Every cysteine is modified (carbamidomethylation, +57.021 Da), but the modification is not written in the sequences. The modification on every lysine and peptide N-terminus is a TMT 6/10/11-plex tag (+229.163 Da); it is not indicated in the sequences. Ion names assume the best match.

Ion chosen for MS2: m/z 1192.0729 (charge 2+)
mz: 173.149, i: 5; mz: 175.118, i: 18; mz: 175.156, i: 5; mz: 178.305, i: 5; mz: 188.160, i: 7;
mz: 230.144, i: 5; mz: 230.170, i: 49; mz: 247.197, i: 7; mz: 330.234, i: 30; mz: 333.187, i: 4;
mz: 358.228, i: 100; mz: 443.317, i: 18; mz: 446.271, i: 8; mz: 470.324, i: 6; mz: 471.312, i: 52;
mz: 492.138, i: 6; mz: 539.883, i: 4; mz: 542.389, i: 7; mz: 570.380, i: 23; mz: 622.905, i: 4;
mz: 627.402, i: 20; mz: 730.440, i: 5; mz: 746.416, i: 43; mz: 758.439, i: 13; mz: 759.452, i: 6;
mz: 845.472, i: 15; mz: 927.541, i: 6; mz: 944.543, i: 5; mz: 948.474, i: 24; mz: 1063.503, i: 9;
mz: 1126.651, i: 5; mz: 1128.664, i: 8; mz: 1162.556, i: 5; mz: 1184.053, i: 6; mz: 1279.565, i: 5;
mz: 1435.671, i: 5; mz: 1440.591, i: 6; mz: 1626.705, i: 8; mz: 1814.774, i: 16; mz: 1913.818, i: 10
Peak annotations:
175.118,y(1) +R
333.187,y(3) +SA
446.271,y(4) +L
746.416,y(7) +ATQ
948.474,y(9) +SD
1063.503,y(10) +D
1279.565,y(12) +SE
358.228,b(1) +Q
471.312,b(2) +I
570.380,b(3) +V
627.402,b(4) +G
758.439,b(5) +M
845.472,b(6) +S
944.543,b(7) +V
1435.671,b(11)
330.234,a(1)
443.317,a(2)
542.389,a(3)
492.138,CSED internal
230.170,tag ion
Best candidate: QIVGMSVCSEDSDATQLSAR
Reliability: high
Calculated mass: 2382.1358 Da
Matched intensity: 78%
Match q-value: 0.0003
Organism: Mus musculus
Observed mass: 2382.131 Da

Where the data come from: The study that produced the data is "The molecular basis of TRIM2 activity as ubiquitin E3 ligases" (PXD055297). The study's record names Homo sapiens and Mus musculus. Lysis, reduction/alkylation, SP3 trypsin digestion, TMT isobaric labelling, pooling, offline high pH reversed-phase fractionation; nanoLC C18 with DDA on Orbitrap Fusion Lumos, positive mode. The proteins had been digested by trypsin. Fragment ions were generated by HCD.